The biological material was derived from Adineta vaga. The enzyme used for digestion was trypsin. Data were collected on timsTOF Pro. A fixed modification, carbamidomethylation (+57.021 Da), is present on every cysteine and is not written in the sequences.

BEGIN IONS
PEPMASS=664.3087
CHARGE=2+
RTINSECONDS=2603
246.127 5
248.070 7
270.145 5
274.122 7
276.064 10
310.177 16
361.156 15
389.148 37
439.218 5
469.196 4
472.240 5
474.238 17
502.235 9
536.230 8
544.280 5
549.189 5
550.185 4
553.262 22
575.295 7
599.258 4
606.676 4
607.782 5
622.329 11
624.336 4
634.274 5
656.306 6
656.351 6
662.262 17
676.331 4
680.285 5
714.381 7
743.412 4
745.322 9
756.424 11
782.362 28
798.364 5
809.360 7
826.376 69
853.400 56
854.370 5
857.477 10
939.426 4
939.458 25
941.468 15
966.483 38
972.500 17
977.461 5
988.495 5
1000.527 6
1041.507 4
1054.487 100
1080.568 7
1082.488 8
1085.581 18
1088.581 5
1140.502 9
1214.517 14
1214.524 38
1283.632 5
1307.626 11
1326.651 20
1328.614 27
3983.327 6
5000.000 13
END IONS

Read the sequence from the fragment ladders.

A neutral mass of 1326.603 Da follows from the precursor at m/z 664.3087 with charge 2+.

y series, read from the C-terminus, starting from water plus a proton (19.018):
y2 310.177: +291.159 = possibly K + Y (order not shown)
y3 439.218: +129.041 = E
y4 553.262: +114.044 = N
y6 826.376: +273.114 = possibly C(+57.02) + L/I, or S + W (order not shown)
y7 939.458: +113.082 = L/I
y8 1054.487: +115.029 = D
y9 1214.517: +160.030 = C(+57.02)
Remainder from the last y ion to MH+: 113.09 = L/I

Stepping through the b ions from the N-terminus, beginning from a proton (1.007):
b2 274.122: +273.115 = possibly C(+57.02) + L/I, or S + W (order not shown)
b3 389.148: +115.026 = D
b4 502.235: +113.087 = L/I
b5 662.262: +160.027 = C(+57.02)

Given the precursor mass, the b ion at 662.262 and the y ion at 553.262 break bonds that are 113.09 apart: L/I

These steps get as far as LCDLCLNE<gap 291.159>, leaving the gaps open. L stands for leucine or isoleucine, which have the same mass.

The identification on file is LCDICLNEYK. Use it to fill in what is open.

- YK: calculated 291.158, observed 291.159
The whole peptide comes to 1326.595 Da, against 1326.603 measured.

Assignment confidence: 99%
Assigned peaks: 1054.487 is y8 | 826.376 is y6 | 389.148 is b3 | 939.458 is y7 | 553.262 is y4 | 662.262 is b5 | 474.238 is a4 | 310.177 is y2 | 361.156 is a3 | 1214.517 is y9 | 276.064 is internal CD | 502.235 is b4 | 536.230 is y4-NH3 | 274.122 is b2 | 248.070 is internal CD-CO | 439.218 is y3 | 246.127 is a2